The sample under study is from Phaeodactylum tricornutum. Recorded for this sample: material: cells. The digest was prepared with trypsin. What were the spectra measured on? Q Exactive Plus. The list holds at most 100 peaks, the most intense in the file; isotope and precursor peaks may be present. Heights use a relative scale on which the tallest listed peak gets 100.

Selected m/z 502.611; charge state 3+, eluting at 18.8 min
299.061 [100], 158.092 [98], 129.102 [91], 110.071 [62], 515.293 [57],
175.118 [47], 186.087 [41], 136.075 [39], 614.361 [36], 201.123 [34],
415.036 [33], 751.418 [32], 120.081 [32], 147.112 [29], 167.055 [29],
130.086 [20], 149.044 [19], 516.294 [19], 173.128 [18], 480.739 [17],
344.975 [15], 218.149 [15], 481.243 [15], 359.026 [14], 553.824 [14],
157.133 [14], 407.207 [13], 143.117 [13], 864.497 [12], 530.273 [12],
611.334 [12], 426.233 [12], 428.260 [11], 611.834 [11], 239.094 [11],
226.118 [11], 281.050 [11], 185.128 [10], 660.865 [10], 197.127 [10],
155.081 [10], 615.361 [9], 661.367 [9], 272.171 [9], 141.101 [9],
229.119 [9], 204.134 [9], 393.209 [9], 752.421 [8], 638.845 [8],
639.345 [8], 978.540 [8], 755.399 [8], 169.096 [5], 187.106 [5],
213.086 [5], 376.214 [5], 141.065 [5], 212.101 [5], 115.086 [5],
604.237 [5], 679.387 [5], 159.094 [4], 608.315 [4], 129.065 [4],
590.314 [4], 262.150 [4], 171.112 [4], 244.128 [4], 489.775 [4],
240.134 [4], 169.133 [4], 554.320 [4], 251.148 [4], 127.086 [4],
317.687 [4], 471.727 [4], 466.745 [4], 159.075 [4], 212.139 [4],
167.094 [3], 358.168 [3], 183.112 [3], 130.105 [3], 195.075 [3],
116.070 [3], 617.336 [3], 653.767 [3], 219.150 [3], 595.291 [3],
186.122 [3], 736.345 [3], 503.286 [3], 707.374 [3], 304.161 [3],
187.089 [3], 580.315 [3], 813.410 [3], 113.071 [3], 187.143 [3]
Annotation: 175.118 [y1], 186.122 [y3++], 428.260 [y4], 515.293 [y5], 614.361 [y6], 751.418 [y7], 376.214 [y7++], 864.497 [y8], 978.540 [y9], 489.775 [y9++], 553.824 [y10++], 611.334 [y11++], 660.865 [y12++], 186.087 [b2], 755.399 [b7], 608.315 [b12-NH3++], 158.092 [a2], 226.118 [VSG-H2O internal], 244.128 [VSG internal], 358.168 [DKN internal], 110.071 [imm. H], 159.094 [a2 isotope], 187.089 [b2 isotope], 516.294 [y5 isotope], 611.834 [y11++ isotope], 615.361 [y6 isotope], 661.367 [y12++ isotope], 752.421 [y7 isotope]
First choice: (+57.02)-GAVDKNLHVSGPVR
Probability correct: 70%
Observed mass: 1504.811 Da